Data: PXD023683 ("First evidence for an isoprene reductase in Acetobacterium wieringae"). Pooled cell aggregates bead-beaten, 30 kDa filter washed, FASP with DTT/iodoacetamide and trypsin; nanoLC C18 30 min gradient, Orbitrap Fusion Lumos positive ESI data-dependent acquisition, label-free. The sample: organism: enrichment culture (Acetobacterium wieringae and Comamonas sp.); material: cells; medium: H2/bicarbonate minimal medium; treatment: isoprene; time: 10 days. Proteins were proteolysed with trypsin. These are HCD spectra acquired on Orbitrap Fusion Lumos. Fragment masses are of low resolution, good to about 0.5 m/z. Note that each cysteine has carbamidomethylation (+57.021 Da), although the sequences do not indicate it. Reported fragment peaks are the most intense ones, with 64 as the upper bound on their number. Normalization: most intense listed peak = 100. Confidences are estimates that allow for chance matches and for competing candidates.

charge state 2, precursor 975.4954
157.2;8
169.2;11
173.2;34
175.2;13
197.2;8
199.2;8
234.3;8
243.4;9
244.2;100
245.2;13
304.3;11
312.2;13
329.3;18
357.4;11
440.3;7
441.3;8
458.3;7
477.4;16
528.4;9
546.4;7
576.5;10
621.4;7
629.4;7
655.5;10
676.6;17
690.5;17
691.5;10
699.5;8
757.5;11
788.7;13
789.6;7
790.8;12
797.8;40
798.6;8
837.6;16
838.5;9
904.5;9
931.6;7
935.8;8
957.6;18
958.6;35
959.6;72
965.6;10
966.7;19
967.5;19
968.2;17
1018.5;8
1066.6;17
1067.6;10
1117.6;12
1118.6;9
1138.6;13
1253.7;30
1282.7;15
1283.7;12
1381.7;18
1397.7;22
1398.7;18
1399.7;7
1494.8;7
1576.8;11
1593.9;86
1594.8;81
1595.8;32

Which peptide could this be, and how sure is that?
TAAIPVDSETQFNVGSVSK - 99%

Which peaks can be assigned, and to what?
173.2 b2 | 234.3 y2 | 244.2 b3 | 329.3 a4 | 357.4 b4 | 477.4 y5 | 576.5 y6 | 690.5 y7 | 691.5 y7 13C | 699.5 y13^2 | 797.8 y15^2 | 837.6 y8 | 838.5 y8 13C | 957.6 a10 | 965.6 y9 | 966.7 parent-18^2 | 1066.6 y10 | 1067.6 y10 13C | 1282.7 y12 | 1283.7 y12 13C | 1397.7 y13 | 1398.7 y13 13C | 1576.8 y15-17 | 1593.9 y15 | 1594.8 y15 13C

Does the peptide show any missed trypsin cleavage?
It has none.